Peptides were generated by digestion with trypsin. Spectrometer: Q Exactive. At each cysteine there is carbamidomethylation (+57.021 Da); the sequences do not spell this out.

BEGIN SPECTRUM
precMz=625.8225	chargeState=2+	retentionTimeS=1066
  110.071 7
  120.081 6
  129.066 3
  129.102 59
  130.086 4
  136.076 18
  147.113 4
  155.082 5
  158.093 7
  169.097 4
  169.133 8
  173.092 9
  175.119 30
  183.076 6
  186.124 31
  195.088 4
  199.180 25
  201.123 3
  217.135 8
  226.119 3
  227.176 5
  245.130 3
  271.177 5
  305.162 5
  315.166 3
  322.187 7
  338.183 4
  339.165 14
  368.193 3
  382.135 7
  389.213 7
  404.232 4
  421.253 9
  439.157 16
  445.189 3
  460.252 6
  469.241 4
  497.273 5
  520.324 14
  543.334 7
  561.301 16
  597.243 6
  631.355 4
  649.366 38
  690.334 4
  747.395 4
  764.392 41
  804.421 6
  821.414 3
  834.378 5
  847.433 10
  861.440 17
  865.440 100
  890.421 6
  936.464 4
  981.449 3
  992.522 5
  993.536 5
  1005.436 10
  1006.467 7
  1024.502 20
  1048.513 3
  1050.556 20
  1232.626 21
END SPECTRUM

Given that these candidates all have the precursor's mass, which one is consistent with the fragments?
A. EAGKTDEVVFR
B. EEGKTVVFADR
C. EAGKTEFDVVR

A.

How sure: confident, 99%
Peaks accounted for: 120.081 imm F; 129.066 int AG; 158.093 y1-NH3; 173.092 a2; 175.119 y1; 183.076 b2-H2O; 186.124 int GK; 305.162 y2-NH3; 322.187 y2; 368.193 b4-H2O; 404.232 y3-NH3; 421.253 y3; 445.189 int TDEV; 469.241 b5-H2O; 497.273 y8++; 520.324 y4; 561.301 y10++; 631.355 y5-H2O; 649.366 y5; 764.392 y6; 847.433 y7-H2O; 865.440 y7; 993.536 y8; 1050.556 y9